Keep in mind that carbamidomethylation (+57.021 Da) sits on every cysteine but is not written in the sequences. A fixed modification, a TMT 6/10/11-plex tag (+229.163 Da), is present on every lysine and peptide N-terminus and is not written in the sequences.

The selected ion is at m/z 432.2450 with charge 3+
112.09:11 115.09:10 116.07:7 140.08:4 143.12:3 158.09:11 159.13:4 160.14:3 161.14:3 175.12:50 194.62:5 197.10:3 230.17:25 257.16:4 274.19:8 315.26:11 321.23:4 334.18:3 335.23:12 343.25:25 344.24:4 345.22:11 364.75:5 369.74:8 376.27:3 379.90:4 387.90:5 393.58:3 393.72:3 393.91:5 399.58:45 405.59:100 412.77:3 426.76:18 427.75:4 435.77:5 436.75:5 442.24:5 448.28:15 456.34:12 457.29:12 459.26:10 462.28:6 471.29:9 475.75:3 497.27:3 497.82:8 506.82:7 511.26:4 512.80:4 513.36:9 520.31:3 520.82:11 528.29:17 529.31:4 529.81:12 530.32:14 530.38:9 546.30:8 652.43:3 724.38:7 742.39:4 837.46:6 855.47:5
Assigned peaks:
  175.12 y(1) +R
  274.19 y(2) +V
  345.22 y(3) +A
  459.26 y(4) +N
  343.25 b(1) +L
  456.34 b(2) +L
  513.36 b(3) +G
  335.23 b(4)^2 +R
  475.75 b(6)^2 +S[+79.9663]N
  511.26 b(7)^2 +A
  158.09 y(1)-NH3
  257.16 y(2)-NH3
  442.24 y(4)-NH3
  528.29 y(5)-H3PO4
  427.75 y(8)-H3PO4^2
  652.43 b(4)-NH3
  369.74 b(5)-H3PO4^2
  426.76 b(6)-H3PO4^2
  462.28 b(7)-H3PO4^2
  315.26 a(1)
  399.58 parent-H3PO4^3
  112.09 immonium R-NH3
  230.17 cleaved tag
Match: LLGRS[+79.9663]NAVR
Confidence: 50%
Other possibilities: ILGRS[+79.9663]NAVR, probability 50%
These differ only by I and L, which have the same mass.

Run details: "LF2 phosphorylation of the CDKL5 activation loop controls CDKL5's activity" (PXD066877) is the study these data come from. The sample under study is from Chlamydomonas reinhardtii. Sample conditions: method: TMT 6-plex, Q Exactive Plus. The protein sample was treated with trypsin for digestion. The fragments were produced by HCD.